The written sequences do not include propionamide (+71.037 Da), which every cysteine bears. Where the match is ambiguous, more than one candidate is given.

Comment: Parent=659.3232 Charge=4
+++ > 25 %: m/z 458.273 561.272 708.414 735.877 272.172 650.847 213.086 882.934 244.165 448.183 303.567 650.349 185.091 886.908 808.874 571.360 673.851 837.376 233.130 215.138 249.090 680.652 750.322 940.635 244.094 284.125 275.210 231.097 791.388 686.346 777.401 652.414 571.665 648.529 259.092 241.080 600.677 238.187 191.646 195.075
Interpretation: TM[Oxidation]QALPYNTQGNSNNYLHLSVPR (0.90)
PTMs: oxidation on M2
Molecular formula: C113H176N34O37S
Calculated monoisotopic mass: 2633.2656 Da
Share of listed intensity explained: 41%
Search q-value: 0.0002
From protein: Complement C3 (C3, Q2UVX4)
Protein positions: 438-460
Fragment annotation: 272.172 [y2], 458.273 [y4], 571.360 [y5], 708.414 [y6], 650.349 [y11(2+)], 735.877 [y13(2+)], 249.090 [b2], 448.183 [b4], 561.272 [b5], 791.388 [y14-NH3(2+)], 185.091 [b2-CH4SO], 650.847 [y11(2+) isotope]

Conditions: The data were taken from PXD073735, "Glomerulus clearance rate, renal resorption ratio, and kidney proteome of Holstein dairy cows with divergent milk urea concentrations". The sample derives from Bos taurus. Sample details: strain: German Holstein; material: kidney cortex and medulla; medium: total mixed ration, 15% crude protein. Proteins were proteolysed with trypsin. The measurements were made on Q Exactive HF.